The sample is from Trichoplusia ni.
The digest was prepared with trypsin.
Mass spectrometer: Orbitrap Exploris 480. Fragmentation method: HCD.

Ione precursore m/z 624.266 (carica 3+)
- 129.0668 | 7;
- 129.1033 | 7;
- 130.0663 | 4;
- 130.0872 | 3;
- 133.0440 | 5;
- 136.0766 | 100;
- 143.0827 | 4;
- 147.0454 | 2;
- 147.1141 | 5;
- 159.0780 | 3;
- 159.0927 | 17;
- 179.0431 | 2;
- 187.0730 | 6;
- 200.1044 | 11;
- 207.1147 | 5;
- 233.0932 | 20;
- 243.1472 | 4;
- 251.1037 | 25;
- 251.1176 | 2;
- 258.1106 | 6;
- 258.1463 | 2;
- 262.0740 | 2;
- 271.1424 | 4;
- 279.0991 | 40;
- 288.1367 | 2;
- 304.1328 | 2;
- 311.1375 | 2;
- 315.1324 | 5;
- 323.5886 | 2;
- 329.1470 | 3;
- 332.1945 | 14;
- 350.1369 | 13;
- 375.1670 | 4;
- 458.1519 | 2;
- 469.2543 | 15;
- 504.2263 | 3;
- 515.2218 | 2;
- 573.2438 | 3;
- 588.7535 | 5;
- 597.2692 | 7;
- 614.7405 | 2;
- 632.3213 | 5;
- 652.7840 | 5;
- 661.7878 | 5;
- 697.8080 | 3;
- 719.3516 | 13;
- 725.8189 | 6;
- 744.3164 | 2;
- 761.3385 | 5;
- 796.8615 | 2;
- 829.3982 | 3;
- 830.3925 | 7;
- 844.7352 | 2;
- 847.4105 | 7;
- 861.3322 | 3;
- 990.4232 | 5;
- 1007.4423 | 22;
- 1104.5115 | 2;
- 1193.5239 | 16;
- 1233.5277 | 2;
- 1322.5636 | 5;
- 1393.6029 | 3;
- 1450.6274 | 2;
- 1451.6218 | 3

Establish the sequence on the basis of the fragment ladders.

The precursor appears at m/z 624.266 with charge 3+; its neutral mass is 1869.776 Da.

Take water plus a proton (19.018) as the start and read the y series from the C-terminus:
y1 147.1141: +128.0963 = K
y3 332.1945: +185.0804 = possibly A + N, or G + Q
y4 469.2543: +137.0598 = H
y5 632.3213: +163.0670 = Y
y6 719.3516: +87.0303 = S
y7 847.4105: +128.0589 = Q
y8 1007.4423: +160.0318 = C(+57.02)
y9 1193.5239: +186.0816 = W
y10 1322.5636: +129.0397 = E
y11 1393.6029: +71.0393 = A
y12 1450.6274: +57.0245 = G
Going from the last y ion to the whole peptide (MH+): 420.16 = a gap, not read here

Starting from a proton (1.007), the b series reads from the N-terminus:
b2 279.0991: +278.0918 = possibly D + Y, or F + M, or M + M(+15.99)
b3 350.1369: +71.0378 = A

Across the two ladders, b 350.1369 to the complement of y 1450.6274: 71.03 = A

These singly charged ions give only part of the sequence: <gap 278.0918>AAGAEWC[Carbamidomethyl]QSYH<gap 185.0804>K.

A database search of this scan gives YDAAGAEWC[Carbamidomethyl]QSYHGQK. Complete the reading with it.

The gap of 278.0918 is YD, calculated 278.090.
The gap of 185.0804 is GQ, calculated 185.080.
The peptide's calculated mass is 1869.774 Da.

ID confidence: 99%
Peak annotations:
y1 147.1141
y3 332.1945
y4 469.2543
y5 632.3213
y6 719.3516
y7 847.4105
y8 1007.4423
y8^2 504.2263
y9 1193.5239
y9^2 597.2692
y10 1322.5636
y10^2 661.7878
y11 1393.6029
y12 1450.6274
y12^2 725.8189
y13^2 761.3385
y14^2 796.8615
b2 279.0991
b3 350.1369
y1-H2O 129.1033
y1-NH3 130.0872
y2-NH3 258.1463
y7-H2O 829.3982
y7-NH3 830.3925
y8-NH3 990.4232
y9-NH3^2 588.7535
y10-H2O^2 652.7840
a2 251.1037
int AG 129.0668
int AA 143.0827
int DA-CO 159.0780
int DA 187.0730
int AAG 200.1044
int DAA 258.1106
int AAGA 271.1424
int DAAG 315.1324
int AGAE 329.1470
Imm-C(cam) 133.0440
Imm-Y 136.0766
Imm-W 159.0927
y12+i 1451.6218